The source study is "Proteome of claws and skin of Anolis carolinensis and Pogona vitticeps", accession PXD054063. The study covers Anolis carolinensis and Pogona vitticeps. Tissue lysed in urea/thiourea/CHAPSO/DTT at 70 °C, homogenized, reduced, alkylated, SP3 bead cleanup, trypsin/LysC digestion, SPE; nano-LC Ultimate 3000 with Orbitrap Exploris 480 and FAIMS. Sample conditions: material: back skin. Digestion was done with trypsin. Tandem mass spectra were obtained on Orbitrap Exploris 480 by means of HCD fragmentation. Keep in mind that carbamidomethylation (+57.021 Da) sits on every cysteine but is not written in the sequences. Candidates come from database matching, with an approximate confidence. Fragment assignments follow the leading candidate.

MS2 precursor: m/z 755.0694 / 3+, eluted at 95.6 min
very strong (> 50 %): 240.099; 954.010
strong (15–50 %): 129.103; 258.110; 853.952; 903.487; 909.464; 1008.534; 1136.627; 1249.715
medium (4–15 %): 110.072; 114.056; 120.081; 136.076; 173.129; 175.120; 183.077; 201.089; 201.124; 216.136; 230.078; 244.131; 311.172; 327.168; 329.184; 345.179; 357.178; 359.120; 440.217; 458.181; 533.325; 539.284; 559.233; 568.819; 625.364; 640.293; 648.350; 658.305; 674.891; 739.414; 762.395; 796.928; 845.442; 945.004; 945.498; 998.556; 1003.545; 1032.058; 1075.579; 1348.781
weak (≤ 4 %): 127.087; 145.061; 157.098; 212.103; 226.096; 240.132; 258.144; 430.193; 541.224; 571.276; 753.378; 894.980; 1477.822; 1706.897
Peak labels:
  175.120 y1+ +R
  533.325 y4+ +MKV
  648.350 y5+ +D
  762.395 y6+ +N
  909.464 y7+ +F
  1008.534 y8+ +V
  1136.627 y9+ +K
  568.819 y9++
  1249.715 y10+ +I
  625.364 y10++
  1348.781 y11+ +V
  674.891 y11++
  1477.822 y12+ +E
  739.414 y12++
  796.928 y13++ +D
  1706.897 y14+ +N
  853.952 y14++
  903.487 y15++ +V
  954.010 y16++ +T
  1003.545 y17++ +V
  1032.058 y18++ +G
  1075.579 y19++ +S
  114.056 b1+ +(+42.01)-A
  201.089 b2+ +S
  258.110 b3+ +G
  357.178 b4+ +V
  845.442 y14-NH3++
  894.980 y15-NH3++
  945.004 y16-H2O++
  945.498 y16-NH3++
  183.077 b2-H2O+
  240.099 b3-H2O+
  440.217 b5-H2O+
  539.284 b6-H2O+
  329.184 a4+
  129.103 int GV-CO
  145.061 int SG
  157.098 int GV
  173.129 int VT-CO
  201.124 int VT
  230.078 int ND
  244.131 int SGV
  258.144 int GVT
  345.179 int SGVT
  359.120 int NDE
  430.193 int TVND
  120.081 imm F
What it could be:
1. (+42.01)-ASGVTVNDEVIKVFNDMKVR	0.99
PTMs: acetylation on the N-terminus
Theoretical neutral mass: 2262.1678 Da
Bonds covered: 17 of 19
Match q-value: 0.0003
Neutral mass: 2262.186 Da
Order not shown by the fragments: M17-V19